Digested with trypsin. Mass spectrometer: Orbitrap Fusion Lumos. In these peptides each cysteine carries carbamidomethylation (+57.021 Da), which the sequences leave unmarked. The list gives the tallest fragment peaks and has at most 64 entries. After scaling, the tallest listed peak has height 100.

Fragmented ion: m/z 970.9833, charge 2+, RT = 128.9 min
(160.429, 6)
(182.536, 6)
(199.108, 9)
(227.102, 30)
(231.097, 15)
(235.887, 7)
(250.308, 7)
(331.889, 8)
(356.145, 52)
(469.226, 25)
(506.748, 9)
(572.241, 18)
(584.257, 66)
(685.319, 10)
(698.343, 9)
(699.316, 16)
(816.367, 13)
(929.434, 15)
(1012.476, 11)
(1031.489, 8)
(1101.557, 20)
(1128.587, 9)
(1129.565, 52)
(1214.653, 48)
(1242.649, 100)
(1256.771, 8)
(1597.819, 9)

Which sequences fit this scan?
RGNEDIMITVIPEEIDP
Reliability: near certain, 99%
Could also be: nothing close

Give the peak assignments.
PE-28 internal (199.108) | PE internal (227.102) | y_2 (231.097) | PEE internal (356.145) | IPEE internal (469.226) | b_9-18(2+) (506.748) | b_5 (572.241) | y_5-18 (584.257) | b_6 (685.319) | y_6 (699.316) | b_7 (816.367) | b_9-18 (1012.476) | b_10 (1129.565) | a_11 (1214.653) | b_11 (1242.649)

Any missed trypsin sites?
Total missed: 1 (after R1).

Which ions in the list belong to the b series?
b5, b6, b7, b10 and b11.

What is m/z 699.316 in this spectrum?
The peak at m/z 699.316 is the ion y_6, which here means the last 6 residues (PEEIDP), charge 1+.